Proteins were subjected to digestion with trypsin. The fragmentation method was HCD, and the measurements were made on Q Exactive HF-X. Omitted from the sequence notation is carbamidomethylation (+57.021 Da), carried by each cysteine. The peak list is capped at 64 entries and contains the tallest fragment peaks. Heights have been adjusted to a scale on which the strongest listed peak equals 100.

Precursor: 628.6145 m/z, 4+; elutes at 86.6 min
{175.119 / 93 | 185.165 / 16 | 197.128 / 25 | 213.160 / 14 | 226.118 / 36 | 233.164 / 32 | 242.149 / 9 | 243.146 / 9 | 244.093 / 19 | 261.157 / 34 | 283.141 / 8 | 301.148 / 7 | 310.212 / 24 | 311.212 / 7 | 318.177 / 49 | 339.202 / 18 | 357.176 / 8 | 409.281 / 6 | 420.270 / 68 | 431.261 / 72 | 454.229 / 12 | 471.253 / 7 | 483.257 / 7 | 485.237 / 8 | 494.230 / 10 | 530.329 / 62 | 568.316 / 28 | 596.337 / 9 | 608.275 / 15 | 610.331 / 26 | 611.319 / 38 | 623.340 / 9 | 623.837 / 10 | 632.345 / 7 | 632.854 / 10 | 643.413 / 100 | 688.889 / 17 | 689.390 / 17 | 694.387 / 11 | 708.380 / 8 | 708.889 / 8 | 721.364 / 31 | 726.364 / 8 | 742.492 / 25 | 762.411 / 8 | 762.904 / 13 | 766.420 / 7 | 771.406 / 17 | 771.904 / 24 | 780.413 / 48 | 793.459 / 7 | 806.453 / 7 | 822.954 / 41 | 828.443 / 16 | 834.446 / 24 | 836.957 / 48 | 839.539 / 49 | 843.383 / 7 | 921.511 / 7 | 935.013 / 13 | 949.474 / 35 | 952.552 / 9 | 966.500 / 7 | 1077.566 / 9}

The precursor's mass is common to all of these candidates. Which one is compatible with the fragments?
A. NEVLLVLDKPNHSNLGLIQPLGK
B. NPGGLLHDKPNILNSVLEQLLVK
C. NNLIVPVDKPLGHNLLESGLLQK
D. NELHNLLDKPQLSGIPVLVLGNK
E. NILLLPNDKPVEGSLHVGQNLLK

It is D, NELHNLLDKPQLSGIPVLVLGNK. b and y ions matched in the spectrum: 1 for A, 0 for B, 0 for C, 20 for D and 0 for E.

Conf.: 0.99
Ions assigned:
* 185.165 = internal-VL-CO
* 197.128 = internal-PV
* 213.160 = internal-VL
* 226.118 = internal-PQ
* 242.149 = internal-QL
* 243.146 = y2-H2O
* 244.093 = b2
* 261.157 = y2
* 301.148 = y3-NH3
* 310.212 = internal-IPV
* 318.177 = y3
* 339.202 = internal-PQL
* 357.176 = b3
* 409.281 = internal-PVLV
* 420.270 = y8++
* 431.261 = y4
* 483.257 = internal-PQLSG
* 494.230 = b4
* 530.329 = y5
* 596.337 = internal-PQLSGI
* 608.275 = b5
* 643.413 = y6
* 694.387 = b19+++
* 708.380 = b12++
* 721.364 = b6
* 771.406 = b14-H2O++
* 771.904 = b14-NH3++
* 780.413 = b14++
* 806.453 = a7
* 828.443 = b15-NH3++
* 834.446 = b7
* 836.957 = b15++
* 839.539 = y8
* 935.013 = b17++
* 949.474 = b8
* 1077.566 = b9